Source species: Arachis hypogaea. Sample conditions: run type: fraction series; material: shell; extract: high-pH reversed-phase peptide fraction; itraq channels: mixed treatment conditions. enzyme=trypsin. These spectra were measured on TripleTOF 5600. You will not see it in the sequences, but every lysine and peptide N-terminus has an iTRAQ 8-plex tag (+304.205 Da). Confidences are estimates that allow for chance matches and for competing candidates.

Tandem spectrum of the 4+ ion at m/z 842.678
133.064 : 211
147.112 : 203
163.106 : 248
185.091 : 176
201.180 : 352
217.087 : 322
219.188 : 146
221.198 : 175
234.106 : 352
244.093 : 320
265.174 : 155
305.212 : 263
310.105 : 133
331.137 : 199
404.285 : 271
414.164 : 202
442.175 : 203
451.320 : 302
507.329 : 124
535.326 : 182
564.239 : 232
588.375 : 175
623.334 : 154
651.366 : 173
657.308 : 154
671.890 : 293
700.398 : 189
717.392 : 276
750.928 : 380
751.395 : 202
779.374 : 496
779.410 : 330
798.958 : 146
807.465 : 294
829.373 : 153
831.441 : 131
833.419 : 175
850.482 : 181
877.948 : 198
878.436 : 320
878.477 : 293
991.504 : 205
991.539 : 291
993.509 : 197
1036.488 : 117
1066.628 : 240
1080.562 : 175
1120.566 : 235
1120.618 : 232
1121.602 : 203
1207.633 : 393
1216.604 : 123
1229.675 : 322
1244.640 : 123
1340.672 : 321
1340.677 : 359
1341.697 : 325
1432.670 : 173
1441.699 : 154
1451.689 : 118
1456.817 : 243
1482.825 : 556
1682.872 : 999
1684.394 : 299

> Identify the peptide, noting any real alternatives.
KAEEYLGTLPSETPYSEFEHK, 99%

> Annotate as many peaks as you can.
- intact tag, 305.21
- y1, 451.32
- y2, 588.38
- b6^2, 671.89
- b7^2, 700.40
- b8^2, 750.93
- b9-NH3^2, 798.96
- b9^2, 807.47
- y12^2, 877.95
- b4, 1066.63
- y6, 1080.56
- b5, 1229.68
- y8, 1340.68
- y9, 1441.70
- b8-H2O, 1482.83
- precursor^2, 1684.39

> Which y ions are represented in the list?
y1, y2, y6, y8, y9 and y12.

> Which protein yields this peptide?
Sucrose synthase (Ahy_B04g068888, A0A444ZAX5), residues 210 to 230.

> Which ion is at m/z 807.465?
The ion b9^2 accounts for m/z 807.465: the first 9 residues (KAEEYLGTL), charge 2+.

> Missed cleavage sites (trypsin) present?
Total missed: 1 (after K1).